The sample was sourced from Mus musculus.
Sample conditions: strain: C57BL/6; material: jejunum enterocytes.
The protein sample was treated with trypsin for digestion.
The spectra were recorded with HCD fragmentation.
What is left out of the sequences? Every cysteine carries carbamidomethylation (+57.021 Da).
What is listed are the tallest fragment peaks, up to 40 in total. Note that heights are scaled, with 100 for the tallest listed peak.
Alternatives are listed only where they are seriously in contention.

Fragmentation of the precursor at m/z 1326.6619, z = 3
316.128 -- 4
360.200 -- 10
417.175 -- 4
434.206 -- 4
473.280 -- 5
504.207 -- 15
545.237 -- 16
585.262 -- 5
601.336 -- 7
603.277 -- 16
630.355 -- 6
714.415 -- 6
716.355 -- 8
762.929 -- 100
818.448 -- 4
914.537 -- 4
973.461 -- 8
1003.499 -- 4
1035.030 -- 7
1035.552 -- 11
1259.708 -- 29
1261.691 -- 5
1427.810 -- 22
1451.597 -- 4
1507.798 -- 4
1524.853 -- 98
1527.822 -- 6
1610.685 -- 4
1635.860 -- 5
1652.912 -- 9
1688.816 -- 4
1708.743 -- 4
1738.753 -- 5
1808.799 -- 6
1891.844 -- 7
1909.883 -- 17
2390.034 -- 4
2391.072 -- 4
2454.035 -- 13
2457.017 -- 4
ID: STWEVIQESEDFKQTTPM(ox)TAQPPAPTFSLLQIGQR
Probability: 0.90
PTMs: oxidation on M18
Elemental formula: C176H273N45O58S
Theoretical neutral mass: 3976.9517 Da
Cleavages seen: 15 of 34
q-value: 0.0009
Species: Mus musculus
Observed mass: 3976.964 Da
Order not shown by the fragments: S1-E4, Q7-E8, S9-T15, P17-A20, P23-A24, P25-F27, S28-L29, G33-R35
Peak identities:
316.13: int. WE
360.20: y3
417.18: int. TWE
473.28: y4
504.21: b4
545.24: int. PM(ox)TAQ
585.26: b5-18
601.34: y5
603.28: b5
630.36: y11(2+)
714.42: y6
716.36: b6
762.93: y14(2+)
818.45: y15-17(2+)
914.54: y8
973.46: b8
1035.03: y19(2+)
1259.71: y11
1427.81: y13
1507.80: y14-17
1524.85: y14
1635.86: y15-17
1652.91: y15
1808.80: b15
1891.84: b16-18
1909.88: b16